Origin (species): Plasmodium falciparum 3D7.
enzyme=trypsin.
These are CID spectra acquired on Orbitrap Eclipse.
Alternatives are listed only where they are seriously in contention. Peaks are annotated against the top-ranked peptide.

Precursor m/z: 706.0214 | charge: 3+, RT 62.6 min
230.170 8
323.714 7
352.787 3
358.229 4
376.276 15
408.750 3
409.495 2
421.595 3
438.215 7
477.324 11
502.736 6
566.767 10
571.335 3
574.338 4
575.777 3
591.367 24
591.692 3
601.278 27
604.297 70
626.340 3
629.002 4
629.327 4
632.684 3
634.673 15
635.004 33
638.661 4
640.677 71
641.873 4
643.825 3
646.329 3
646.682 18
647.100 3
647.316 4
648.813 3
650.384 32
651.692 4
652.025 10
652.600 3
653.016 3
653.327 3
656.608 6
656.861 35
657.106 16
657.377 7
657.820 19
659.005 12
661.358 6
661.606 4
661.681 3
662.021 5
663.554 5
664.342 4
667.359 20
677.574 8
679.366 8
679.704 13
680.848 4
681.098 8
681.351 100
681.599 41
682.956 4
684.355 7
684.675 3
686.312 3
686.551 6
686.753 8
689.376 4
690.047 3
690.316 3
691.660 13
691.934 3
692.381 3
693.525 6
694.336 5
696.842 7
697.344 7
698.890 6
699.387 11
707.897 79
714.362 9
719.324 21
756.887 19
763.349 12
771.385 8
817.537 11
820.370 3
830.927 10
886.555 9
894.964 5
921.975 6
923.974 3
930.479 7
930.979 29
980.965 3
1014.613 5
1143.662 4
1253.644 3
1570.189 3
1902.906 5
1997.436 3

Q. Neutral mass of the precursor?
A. (m/z − 1.00728) × 3 = 2115.042 Da.

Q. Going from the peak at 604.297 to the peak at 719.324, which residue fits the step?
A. The distance between the peaks is 115.027, which fits the residue mass of aspartate (D), 115.027.

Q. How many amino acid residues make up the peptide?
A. 13 amino acid residues.

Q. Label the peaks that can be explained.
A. 376.276 = y1 +K[TMT6plex], 477.324 = y2 +T, 591.367 = y3 +N, 817.537 = y5 +LI, 756.887 = y10^2, 358.229 = b1 +[TMT6plex]-Q, 604.297 = b3 +MD, 719.324 = b4 +D, 438.215 = b5^2 +R, 502.736 = b6^2 +E, 566.767 = b7^2 +Q, 763.349 = b10^2 +S[Phospho]LI, 820.370 = b11^2 +N, 574.338 = y3-17, 886.555 = y6-98, 1014.613 = y7-98, 1143.662 = y8-98, 650.384 = y9-98^2, 707.897 = y10-98^2, 830.927 = y12-98^2, 601.278 = b8-98^2, 657.820 = b9-98^2, 714.362 = b10-98^2, 771.385 = b11-98^2, 230.170 = tag ion

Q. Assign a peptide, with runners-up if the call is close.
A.
* [TMT6plex]-QMDDREQS[Phospho]LINTK[TMT6plex]	0.99

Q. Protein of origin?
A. tRNA pseudouridine(55) synthase (PF3D7_1402100, Q8IM68), residues 379 to 391.

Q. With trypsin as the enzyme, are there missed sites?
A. 1 missed, following R5.

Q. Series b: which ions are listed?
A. b1, b3, b4, b5, b6, b7, b10 and b11.

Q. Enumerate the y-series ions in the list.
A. y1, y2, y3, y5 and y10.